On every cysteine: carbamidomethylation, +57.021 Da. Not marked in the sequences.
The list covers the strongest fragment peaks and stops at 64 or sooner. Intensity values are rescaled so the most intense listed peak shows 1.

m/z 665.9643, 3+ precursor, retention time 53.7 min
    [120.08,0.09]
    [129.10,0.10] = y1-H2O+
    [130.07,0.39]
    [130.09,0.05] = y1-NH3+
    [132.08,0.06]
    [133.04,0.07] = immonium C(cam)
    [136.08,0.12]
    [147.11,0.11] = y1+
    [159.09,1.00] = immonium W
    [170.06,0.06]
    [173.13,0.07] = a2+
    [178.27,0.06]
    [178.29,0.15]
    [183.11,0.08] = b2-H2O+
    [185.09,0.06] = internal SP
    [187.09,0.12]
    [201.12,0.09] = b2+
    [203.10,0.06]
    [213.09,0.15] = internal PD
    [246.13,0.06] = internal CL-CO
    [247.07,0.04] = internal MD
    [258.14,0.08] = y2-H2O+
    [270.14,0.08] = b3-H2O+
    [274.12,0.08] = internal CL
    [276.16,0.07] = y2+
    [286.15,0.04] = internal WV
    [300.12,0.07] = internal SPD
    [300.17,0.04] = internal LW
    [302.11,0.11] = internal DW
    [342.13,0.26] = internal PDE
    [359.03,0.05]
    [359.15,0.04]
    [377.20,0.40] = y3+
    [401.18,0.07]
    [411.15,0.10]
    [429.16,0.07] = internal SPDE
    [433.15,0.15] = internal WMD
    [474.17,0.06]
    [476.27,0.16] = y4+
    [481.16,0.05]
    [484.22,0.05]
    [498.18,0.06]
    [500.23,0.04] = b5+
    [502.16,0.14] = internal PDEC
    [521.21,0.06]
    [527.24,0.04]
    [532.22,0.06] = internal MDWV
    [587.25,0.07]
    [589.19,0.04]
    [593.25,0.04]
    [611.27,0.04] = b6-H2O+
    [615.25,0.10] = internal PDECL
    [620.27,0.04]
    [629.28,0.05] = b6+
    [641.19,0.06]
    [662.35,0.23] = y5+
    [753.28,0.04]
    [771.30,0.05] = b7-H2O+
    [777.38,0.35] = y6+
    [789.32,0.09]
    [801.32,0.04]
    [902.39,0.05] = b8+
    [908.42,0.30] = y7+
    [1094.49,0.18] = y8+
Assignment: ISSPDECLWMDWVTEK - 99%
Calculated monoisotopic mass: 1994.8754 Da
Mass error: -2.2 ppm
Intensity explained: 71%
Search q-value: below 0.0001
Source protein: Metalloproteinase inhibitor 2 (TIMP2, P16035)
Residues: 166-181
Organism: Homo sapiens
Precursor neutral mass: 1994.871 Da
Residues the ladder does not order: I1-S2, S3-D5, C7-L8

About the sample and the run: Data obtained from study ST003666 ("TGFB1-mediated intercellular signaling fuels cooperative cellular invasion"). Material from Homo sapiens was analysed. Conditions of this sample: material: conditioned medium; strain: follower subpopulation. Proteins were proteolysed with trypsin. Acquisition details: instrument Thermo Orbitrap Fusion Lumos Tribrid, fragmentation HCD.